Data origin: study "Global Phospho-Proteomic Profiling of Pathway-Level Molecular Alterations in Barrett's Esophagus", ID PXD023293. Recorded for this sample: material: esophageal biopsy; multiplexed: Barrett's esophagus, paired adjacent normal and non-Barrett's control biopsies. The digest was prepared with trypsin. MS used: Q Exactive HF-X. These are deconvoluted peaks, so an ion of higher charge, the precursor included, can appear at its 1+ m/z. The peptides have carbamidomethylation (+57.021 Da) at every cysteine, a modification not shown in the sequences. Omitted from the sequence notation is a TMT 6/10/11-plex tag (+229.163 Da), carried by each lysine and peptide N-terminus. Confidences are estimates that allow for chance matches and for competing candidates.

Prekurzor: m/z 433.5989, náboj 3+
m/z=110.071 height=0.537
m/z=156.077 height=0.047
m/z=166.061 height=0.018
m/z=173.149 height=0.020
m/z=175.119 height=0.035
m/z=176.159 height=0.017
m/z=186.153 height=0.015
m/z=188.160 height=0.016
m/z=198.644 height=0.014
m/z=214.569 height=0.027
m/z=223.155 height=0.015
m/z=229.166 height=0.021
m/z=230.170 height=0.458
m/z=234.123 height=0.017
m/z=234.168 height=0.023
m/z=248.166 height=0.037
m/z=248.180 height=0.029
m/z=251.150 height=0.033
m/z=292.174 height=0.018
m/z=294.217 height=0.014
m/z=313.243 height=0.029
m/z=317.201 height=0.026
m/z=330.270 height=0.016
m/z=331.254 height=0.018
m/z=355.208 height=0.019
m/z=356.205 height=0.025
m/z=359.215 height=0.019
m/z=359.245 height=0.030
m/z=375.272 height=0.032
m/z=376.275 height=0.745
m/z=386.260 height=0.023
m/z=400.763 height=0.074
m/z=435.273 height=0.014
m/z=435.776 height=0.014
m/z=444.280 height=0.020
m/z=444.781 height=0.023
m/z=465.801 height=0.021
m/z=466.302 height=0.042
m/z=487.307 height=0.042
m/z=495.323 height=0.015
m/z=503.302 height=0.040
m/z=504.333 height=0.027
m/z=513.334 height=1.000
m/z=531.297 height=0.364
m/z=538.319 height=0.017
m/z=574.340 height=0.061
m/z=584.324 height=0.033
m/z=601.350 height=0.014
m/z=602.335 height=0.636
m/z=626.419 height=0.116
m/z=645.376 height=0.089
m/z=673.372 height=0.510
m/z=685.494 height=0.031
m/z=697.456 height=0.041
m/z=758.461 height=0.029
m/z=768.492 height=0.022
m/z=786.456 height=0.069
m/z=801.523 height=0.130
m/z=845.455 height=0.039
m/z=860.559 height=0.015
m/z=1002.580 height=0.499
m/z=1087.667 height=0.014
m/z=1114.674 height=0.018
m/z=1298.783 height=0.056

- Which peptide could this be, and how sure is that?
  SDVAALHK
Posterior probability: 99%
Alternative assignments: n/a

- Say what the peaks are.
  110.071 immonium H | 223.155 internal-LH-28 | 230.170 intact tag | 251.150 internal-LH | 317.201 b1 | 359.245 y1-17 | 376.275 y1 | 495.323 y2-18 | 503.302 a3 | 513.334 y2 | 531.297 b3 | 574.340 a4 | 584.324 b4-18 | 602.335 b4 | 626.419 y3 | 645.376 a5 | 673.372 b5 | 697.456 y4 | 758.461 a6 | 768.492 y5 | 786.456 b6 | 1298.783 p